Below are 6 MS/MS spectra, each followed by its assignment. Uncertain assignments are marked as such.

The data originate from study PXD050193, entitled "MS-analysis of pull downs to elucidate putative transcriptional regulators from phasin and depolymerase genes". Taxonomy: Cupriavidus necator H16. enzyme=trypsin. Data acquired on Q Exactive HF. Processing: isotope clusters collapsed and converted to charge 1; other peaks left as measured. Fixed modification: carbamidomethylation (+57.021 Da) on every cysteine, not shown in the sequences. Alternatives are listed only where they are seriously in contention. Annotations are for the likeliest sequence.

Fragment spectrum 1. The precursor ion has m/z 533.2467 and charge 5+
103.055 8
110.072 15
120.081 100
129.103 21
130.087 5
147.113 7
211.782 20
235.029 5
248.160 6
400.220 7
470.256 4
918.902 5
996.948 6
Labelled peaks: 147.113: y_1 +K, 248.160: y_2 +T, 400.220: b_4, 129.103: y_1-18, 130.087: y_1-17, 110.072: immonium H, 120.081: immonium F
Sequence: KGDVTFDTDEHVRHDATIDDM[Oxidation]TK (60%)

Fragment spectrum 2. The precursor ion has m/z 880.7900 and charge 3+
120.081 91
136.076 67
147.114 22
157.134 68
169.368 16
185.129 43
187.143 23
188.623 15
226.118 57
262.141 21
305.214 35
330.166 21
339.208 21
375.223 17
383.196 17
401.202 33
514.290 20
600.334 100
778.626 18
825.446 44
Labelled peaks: 147.114: y_1 +K, 262.141: y_2 +D, 375.223: y_3 +I, 600.334: y_5 +PQ, 825.446: y_7 +PQ, 185.129: b_2 +AI, 401.202: b_4 +TD, 514.290: b_5 +L, 383.196: b_4-18, 157.134: a_2, 226.118: int. PQ, 330.166: int. ITD, 120.081: immonium F, 136.076: immonium Y
Sequence: AITDLLGTYGYAFTTINPQPQIDK (90%)
Elemental formula: C121H186N28O38

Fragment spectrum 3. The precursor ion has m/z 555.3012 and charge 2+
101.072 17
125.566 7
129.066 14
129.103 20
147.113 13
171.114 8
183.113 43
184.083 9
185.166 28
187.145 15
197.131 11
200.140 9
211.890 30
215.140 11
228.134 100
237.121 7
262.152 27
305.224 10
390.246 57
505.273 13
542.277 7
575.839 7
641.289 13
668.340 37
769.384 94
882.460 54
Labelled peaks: 147.113: y_1 +K, 390.246: y_3 +SR, 505.273: y_4 +D, 668.340: y_5 +Y, 769.384: y_6 +T, 882.460: y_7 +L, 129.066: b_2 +GA, 228.134: b_3 +V, 129.103: y_1-18, 101.072: a_2, 200.140: a_3, 171.114: int. AV, 187.145: int. LT-28, 215.140: int. LT
Sequence: GAVLTYDSRK (99%)
Elemental formula: C48H80N14O16

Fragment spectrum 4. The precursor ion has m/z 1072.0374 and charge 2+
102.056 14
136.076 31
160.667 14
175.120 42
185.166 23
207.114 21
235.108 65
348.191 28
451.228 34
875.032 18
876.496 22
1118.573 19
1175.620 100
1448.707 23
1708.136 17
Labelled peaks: 175.120: y_1 +R, 451.228: y_3 +FE, 876.496: y_8, 1118.573: y_11 +GGQ, 1175.620: y_12 +G, 1448.707: y_14 +CI, 235.108: b_2 +YA, 348.191: b_3 +L, 207.114: a_2, 102.056: immonium E, 136.076: immonium Y
Sequence: YALVTM[Oxidation]CIGGGQGIAAIFER (90%)
Elemental formula: C94H151N25O28S2

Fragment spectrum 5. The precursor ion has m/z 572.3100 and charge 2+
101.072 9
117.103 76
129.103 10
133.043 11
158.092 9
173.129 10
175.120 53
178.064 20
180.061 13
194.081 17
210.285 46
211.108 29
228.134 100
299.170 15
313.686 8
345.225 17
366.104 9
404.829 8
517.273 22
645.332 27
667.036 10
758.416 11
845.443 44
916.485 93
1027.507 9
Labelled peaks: 175.120: y_1 +R, 345.225: y_3 +AV, 517.273: y_5 +GD, 645.332: y_6 +Q, 758.416: y_7 +I, 845.443: y_8 +S, 916.485: y_9 +A, 228.134: b_2 +VQ, 299.170: b_3 +A, 158.092: y_1-17, 211.108: b_2-17, 101.072: immonium Q
Sequence: VQASIQGDAVR (99%)
Elemental formula: C47H82N16O17

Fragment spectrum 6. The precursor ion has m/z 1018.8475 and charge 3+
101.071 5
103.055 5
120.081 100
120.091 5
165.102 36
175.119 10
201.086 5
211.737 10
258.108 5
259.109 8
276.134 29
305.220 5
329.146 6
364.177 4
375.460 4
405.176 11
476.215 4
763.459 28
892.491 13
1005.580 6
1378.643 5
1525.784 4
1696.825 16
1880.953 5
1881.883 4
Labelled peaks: 175.119: y_1 +R, 763.459: y_6, 892.491: y_7 +E, 1005.580: y_8 +I, 1525.784: y_12, 1696.825: y_14 +GN, 1880.953: y_16 +AL, 276.134: b_2 +FQ, 405.176: b_3 +E, 476.215: b_4 +A, 259.109: b_2-17, 201.086: int. EA, 258.108: int. QE, 329.146: int. QEA, 101.071: immonium Q, 120.081: immonium F
Sequence: FQEALADAQSLALGNDNQYIEPQHLLR (90%)
Elemental formula: C134H208N38O44